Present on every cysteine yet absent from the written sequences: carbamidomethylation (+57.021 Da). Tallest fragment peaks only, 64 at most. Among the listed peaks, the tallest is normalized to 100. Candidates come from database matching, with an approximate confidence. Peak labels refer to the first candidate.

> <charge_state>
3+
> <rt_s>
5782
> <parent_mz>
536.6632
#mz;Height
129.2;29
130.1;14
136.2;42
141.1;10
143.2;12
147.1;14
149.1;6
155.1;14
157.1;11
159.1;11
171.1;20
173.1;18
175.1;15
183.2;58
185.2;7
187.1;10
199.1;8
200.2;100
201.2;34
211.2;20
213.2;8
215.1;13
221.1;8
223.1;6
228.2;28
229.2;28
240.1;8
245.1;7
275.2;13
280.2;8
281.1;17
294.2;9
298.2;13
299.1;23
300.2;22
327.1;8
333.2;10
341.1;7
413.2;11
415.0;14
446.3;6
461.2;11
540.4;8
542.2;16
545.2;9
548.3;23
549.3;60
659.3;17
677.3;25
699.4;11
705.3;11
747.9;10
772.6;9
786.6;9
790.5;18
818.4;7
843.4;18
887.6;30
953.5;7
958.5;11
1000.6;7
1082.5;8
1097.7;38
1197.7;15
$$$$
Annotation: 175.1 y1 | 545.2 y4 | 786.6 y6 | 887.6 y7 | 1000.6 y8 | 1097.7 y9 | 549.3 y9++ | 461.2 y12+++ | 747.9 y13++ | 228.2 b2 | 341.1 b3 | 157.1 y1-H2O | 540.4 y9-H2O++ | 211.2 b2-NH3 | 200.2 a2
Top candidate: NIIGIPLTQLELKR
Reliability: 0.99
PTMs: none; Calculated monoisotopic mass: 1606.9770 Da; Precursor error: -5.7 ppm; Share of listed intensity explained: 33%; Bond coverage: 9 of 13; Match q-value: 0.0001; From protein: LOV domain-containing protein (AB1Y20_009768, A0AB34K2J2); Precursor neutral mass: 1606.968 Da; Residues the ladder does not order: G4-I5, Q9-L10, E11-K13

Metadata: organism=Prymnesium parvum. Conditions of this sample: strain: 12B1; material: lyophilized cell pellet; extract: tryptic peptides (urea/SDS lysate). The sample was digested using trypsin. Mass spectrometer: Orbitrap Fusion. Fragmentation method: HCD. Fragment m/z values are accurate only to about 0.5.